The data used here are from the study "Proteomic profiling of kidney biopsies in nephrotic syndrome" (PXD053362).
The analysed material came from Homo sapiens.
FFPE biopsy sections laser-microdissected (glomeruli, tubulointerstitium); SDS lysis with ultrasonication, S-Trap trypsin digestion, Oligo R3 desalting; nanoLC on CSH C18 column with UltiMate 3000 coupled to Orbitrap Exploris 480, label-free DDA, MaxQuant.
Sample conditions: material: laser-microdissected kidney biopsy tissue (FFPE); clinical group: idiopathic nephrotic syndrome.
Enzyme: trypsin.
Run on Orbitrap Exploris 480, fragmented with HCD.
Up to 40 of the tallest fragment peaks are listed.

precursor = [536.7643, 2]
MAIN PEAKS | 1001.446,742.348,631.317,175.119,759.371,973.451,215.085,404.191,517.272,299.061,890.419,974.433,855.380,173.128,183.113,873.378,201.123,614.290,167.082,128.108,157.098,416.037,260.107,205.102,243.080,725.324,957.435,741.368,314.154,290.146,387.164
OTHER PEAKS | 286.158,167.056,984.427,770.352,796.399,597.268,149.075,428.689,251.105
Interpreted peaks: 175.119 y1, 290.146 y2, 404.191 y3, 517.272 y4, 631.317 y5, 759.371 y6, 890.419 y7, 973.451 y8, 183.113 b2, 314.154 b3, 387.164 y3-NH3, 614.290 y5-NH3, 741.368 y6-H2O, 742.348 y6-NH3, 873.378 y7-NH3, 286.158 a3, 215.085 int T(-18.01)M, 260.107 int MQ
Interpretation: VT(-18.01)MQNLNDR
Confidence in the match: good
Calculated mass: 1071.5131 Da | Intensity explained: 60% | Backbone bonds with an ion: 8 of 8 | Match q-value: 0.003 | Neutral mass: 1071.514 Da